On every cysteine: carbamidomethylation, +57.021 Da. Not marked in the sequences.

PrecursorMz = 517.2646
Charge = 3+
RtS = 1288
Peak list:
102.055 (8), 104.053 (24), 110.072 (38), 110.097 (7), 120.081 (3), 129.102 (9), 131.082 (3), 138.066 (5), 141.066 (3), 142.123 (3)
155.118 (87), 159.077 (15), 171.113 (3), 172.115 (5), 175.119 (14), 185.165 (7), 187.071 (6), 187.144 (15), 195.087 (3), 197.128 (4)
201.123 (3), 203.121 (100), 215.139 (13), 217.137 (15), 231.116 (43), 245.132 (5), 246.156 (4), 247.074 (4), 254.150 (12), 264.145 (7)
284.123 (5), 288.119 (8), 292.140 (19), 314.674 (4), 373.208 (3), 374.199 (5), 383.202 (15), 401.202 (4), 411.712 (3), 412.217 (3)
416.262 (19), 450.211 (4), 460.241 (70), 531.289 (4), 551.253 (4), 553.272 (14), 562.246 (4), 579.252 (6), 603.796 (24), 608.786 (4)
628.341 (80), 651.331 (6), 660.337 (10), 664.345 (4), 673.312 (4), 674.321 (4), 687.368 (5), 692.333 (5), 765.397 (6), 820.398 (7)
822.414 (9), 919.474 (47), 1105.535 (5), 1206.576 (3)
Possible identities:
1. VMLTGEPGHPDAVAR, high, 99%
Monoisotopic mass: 1548.7719 Da
Precursor error: +0.1 ppm
Intensity explained: 77%
Backbone bonds with an ion: 11 of 14
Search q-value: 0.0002
Observed mass: 1548.772 Da
Termini: one end was not made by the enzyme
Residues the ladder does not order: V1-M2, G5-E6, A12-V13
Ions assigned:
- 102.055: imm. E
- 104.053: imm. M
- 110.072: imm. H
- 131.082: internal-TG-CO
- 141.066: internal-TG-H2O
- 159.077: internal-TG
- 171.113: internal-AV
- 175.119: y1
- 187.071: internal-GE
- 187.144: internal-LT-CO
- 195.087: internal-GH
- 197.128: internal-LT-H2O
- 203.121: a2
- 215.139: internal-LT
- 217.137: internal-ML-CO
- 231.116: b2
- 245.132: internal-ML
- 246.156: y2
- 284.123: internal-GEP
- 288.119: internal-TGE
- 292.140: internal-PGH
- 314.674: y6^2
- 374.199: y7-H2O^2
- 383.202: y7^2
- 401.202: internal-LTGE
- 411.712: y8^2
- 412.217: y8^2 13C
- 416.262: y4
- 460.241: y9^2
- 531.289: y5
- 553.272: y11^2
- 603.796: y12^2
- 628.341: y6
- 651.331: y13-H2O^2
- 660.337: y13^2
- 765.397: y7
- 822.414: y8
- 919.474: y9
- 1105.535: y11
- 1206.576: y12

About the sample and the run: Proteins were digested with trypsin. These are HCD spectra acquired on Q Exactive HF.